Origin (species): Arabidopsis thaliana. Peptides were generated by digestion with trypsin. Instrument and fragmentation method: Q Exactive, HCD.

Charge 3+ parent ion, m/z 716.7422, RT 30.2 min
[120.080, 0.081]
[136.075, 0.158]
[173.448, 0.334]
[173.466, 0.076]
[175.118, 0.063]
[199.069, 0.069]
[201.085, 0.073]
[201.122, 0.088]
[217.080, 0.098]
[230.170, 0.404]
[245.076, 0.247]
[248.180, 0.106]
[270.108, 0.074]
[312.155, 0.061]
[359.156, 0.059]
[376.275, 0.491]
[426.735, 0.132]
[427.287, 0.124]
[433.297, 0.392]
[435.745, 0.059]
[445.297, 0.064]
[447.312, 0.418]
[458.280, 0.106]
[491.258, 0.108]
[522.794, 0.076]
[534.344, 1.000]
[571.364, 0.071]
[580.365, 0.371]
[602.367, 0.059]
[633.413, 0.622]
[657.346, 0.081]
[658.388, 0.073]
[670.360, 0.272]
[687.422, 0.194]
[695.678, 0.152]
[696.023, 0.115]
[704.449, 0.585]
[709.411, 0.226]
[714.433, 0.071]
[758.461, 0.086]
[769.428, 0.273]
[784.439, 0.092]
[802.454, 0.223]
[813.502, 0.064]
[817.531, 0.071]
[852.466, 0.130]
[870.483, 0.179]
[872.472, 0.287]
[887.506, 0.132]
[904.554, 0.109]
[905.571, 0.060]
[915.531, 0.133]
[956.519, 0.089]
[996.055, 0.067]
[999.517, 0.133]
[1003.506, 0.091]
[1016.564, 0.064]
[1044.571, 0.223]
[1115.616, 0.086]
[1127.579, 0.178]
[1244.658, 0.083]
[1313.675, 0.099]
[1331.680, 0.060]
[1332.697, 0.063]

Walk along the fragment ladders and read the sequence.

Precursor at m/z 716.7422 and 3+, hence neutral mass 2147.205 Da.

Stepping through the y ions from the C-terminus, beginning from water plus a proton (19.018):
y1 376.275: +357.257 = K(+229.16)
y2 447.312: +71.037 = A
y3 534.344: +87.032 = S
y4 633.413: +99.069 = V
y5 704.449: +71.036 = A
y6 817.531: +113.082 = L/I
y7 904.554: +87.023 = S
MH+ minus the last y ion: 1243.66 = a gap, left open

We read the b series from the N-terminus, starting from a proton (1.007):
b2 245.076: +244.069 = a gap that could be D + E, or M(+15.99) + P
b? 802.454: +557.378 = a gap, left open
b? 915.531: +113.077 = L/I
b? 1044.571: +129.040 = E
b? 1115.616: +71.045 = A
b? 1244.658: +129.042 = E
b? 1331.680: +87.022 = S

Together the steps give <244.069><557.378>LEAESLAVSAK(+229.16), with each open stretch written as its mass. Mass does not tell L from I, so L stands for either.

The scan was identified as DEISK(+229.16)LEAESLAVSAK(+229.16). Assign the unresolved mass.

DE weighs 244.070, for the gap of 244.069.
ISK(+229.16) weighs 557.374, for the gap of 557.378.
The whole peptide comes to 2147.209 Da, against 2147.205 measured.

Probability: 0.99
Ions assigned:
- 376.275: y(1)+
- 447.312: y(2)+
- 534.344: y(3)+
- 633.413: y(4)+
- 704.449: y(5)+
- 817.531: y(6)+
- 904.554: y(7)+
- 245.076: b(2)+
- 802.454: b(5)+
- 915.531: b(6)+
- 1044.571: b(7)+
- 522.794: b(7)++
- 1115.616: b(8)+
- 1244.658: b(9)+
- 1331.680: b(10)+
- 687.422: y(5)-NH3+
- 1016.564: y(8)-NH3+
- 887.506: y(13)-NH3++
- 784.439: b(5)-H2O+
- 1313.675: b(10)-H2O+
- 657.346: b(10)-H2O++
- 217.080: a(2)+
- 201.085: int. EA
- 201.122: int. IS
- 427.287: int. SK(+229.16)-H2O
- 445.297: int. SK(+229.16)
- 230.170: tag ion